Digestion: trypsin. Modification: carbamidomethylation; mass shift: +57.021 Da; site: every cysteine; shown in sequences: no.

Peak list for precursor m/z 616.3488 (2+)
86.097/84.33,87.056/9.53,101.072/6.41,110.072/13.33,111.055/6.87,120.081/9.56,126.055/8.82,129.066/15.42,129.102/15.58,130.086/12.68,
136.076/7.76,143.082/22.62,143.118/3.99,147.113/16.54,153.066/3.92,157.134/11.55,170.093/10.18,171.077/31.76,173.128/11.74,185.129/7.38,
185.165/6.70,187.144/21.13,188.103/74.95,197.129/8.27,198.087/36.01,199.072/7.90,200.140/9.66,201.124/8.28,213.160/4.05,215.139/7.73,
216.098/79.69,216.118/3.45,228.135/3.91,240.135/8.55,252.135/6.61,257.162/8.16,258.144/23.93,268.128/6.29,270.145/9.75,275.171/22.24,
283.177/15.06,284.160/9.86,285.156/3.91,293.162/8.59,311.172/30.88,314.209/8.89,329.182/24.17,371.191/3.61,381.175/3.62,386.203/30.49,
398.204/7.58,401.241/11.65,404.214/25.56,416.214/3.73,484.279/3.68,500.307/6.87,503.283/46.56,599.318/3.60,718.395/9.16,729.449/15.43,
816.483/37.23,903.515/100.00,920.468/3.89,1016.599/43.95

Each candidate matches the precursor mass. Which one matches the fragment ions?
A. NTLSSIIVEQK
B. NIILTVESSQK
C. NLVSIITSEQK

A (NTLSSIIVEQK). Matched ions (b and y): 11 for A, 3 for B and 4 for C.

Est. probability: 0.99
Interpreted peaks: 86.097 is L/I immonium; 87.056 is a1; 101.072 is Q immonium; 129.102 is y1-H2O; 130.086 is y1-NH3; 147.113 is y1; 173.128 is internal-LS-CO; 185.165 is internal-IV-CO; 187.144 is internal-TL-CO; 188.103 is a2; 197.129 is internal-TL-H2O; 198.087 is b2-H2O; 199.072 is b2-NH3; 201.124 is internal-LS; 213.160 is internal-IV; 215.139 is internal-TL; 216.098 is b2; 257.162 is y2-H2O; 258.144 is y2-NH3; 275.171 is y2; 311.172 is b3-H2O; 314.209 is internal-SII; 329.182 is b3; 386.203 is y3-H2O; 398.204 is b4-H2O; 401.241 is internal-LSSI; 404.214 is y3; 416.214 is b4; 503.283 is y4; 729.449 is y6; 816.483 is y7; 903.515 is y8; 1016.599 is y9